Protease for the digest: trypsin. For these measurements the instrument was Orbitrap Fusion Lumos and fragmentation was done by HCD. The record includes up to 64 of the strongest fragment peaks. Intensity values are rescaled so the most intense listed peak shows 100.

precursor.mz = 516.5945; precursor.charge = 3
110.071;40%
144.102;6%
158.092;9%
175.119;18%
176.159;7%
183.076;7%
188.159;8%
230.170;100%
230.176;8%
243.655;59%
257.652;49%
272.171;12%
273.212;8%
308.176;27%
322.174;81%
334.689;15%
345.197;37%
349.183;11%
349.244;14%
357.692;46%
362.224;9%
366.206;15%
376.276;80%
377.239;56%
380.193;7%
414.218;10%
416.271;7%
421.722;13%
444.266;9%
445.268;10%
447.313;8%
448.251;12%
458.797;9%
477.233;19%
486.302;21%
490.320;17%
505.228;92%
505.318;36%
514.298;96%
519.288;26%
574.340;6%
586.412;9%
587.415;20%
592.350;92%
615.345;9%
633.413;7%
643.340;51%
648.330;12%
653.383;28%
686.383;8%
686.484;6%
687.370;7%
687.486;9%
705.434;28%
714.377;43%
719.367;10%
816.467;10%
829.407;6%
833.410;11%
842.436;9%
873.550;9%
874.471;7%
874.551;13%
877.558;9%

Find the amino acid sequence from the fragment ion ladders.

Converting the precursor at m/z 516.5945 (3+) to neutral mass gives 1546.762 Da.

Start at 19.018 (water plus a proton) and follow the y series from the C-terminus:
y1 175.119: +156.101 = R
y3 349.183: +174.064 = possibly S + S
y4 448.251: +99.068 = V
y5 519.288: +71.037 = A
y6 648.330: +129.042 = E
y7 719.367: +71.037 = A
y8 833.410: +114.043 = N
Between the last y ion and the whole peptide (MH+): 714.36 = a gap (residues unknown)

b ions read from the N-terminal end; the starting point is a proton (1.007):
b1 345.197: +344.190 = D with the terminal +229.16
b2 505.228: +160.031 = C(+57.02)
b? 829.407: +324.179 = a gap (residues unknown)

Given the precursor mass, the b ion at 505.228 and the y ion at 833.410 break bonds that are 210.14 apart: a gap that could be L/I + P

From these steps alone: [TMT6plex]-DC[Carbamidomethyl]<210.14>NAEAV<174.064>R.

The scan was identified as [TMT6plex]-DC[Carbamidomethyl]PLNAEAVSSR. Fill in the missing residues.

210.14: PL, 210.137 by calculation
174.064: SS, 174.064 by calculation
Its calculated mass is 1546.761 Da, and the precursor gives 1546.762.

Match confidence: 0.99
Marked peaks: 158.09 y1-NH3+, 175.12 y1+, 230.17 cleaved tag, 345.20 b1+, 349.18 y3+, 448.25 y4+, 477.23 a2+, 505.23 b2+, 519.29 y5+, 648.33 y6+, 719.37 y7+, 829.41 b5+, 833.41 y8+